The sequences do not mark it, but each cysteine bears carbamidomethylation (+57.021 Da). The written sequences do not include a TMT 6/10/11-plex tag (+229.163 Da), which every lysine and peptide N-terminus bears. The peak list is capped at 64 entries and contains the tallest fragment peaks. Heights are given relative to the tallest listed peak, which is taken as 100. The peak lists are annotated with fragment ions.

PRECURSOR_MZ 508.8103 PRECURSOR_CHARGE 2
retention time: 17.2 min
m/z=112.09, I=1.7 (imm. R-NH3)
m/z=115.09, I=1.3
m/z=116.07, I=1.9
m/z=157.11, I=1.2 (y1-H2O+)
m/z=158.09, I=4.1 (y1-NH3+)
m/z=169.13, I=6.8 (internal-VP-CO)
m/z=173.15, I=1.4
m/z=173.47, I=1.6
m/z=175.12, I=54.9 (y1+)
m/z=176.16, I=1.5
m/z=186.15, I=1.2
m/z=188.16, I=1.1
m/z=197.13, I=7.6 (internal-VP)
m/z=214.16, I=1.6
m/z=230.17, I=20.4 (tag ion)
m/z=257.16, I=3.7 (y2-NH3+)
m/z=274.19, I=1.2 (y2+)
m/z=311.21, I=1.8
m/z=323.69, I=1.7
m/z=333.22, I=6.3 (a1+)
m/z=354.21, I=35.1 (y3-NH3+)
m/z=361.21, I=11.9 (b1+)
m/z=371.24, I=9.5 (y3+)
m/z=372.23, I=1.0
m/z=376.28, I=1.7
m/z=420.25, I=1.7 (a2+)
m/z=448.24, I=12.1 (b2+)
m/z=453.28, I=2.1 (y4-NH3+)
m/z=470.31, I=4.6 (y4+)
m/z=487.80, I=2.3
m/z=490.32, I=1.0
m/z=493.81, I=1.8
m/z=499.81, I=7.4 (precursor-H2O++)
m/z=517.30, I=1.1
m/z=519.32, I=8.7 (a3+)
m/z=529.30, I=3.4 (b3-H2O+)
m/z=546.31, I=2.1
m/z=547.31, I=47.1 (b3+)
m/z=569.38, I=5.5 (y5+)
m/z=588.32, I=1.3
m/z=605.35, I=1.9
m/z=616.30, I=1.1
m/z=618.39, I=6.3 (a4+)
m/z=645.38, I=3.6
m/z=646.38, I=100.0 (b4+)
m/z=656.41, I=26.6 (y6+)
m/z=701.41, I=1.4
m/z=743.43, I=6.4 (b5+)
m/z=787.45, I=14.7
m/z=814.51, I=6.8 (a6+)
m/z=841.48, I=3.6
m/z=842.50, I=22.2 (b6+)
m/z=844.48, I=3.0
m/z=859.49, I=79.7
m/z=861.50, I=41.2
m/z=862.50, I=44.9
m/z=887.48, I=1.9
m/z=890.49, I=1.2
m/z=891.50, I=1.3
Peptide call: MSVVPVR
Assignment confidence: 0.99
Formula: C42[13C]4H82N11[15N]O11S
Calculated monoisotopic mass: 1015.6051 Da
Mass error: +0.9 ppm
Explained intensity: 65%
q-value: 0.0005
From protein: Small ribosomal subunit protein uS5 (CHLRE_01g039250v5, A0A2K3E794)
Residues: 158-164
Species: Chlamydomonas reinhardtii
Observed mass: 1015.606 Da
Order not shown by the fragments: none

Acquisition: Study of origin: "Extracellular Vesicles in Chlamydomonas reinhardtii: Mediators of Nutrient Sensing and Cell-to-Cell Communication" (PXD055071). Source organism: Chlamydomonas reinhardtii. Sample details: material: extracellular vesicles from culture medium. Proteins were proteolysed with trypsin. For these measurements the instrument was Orbitrap Fusion and fragmentation was done by HCD.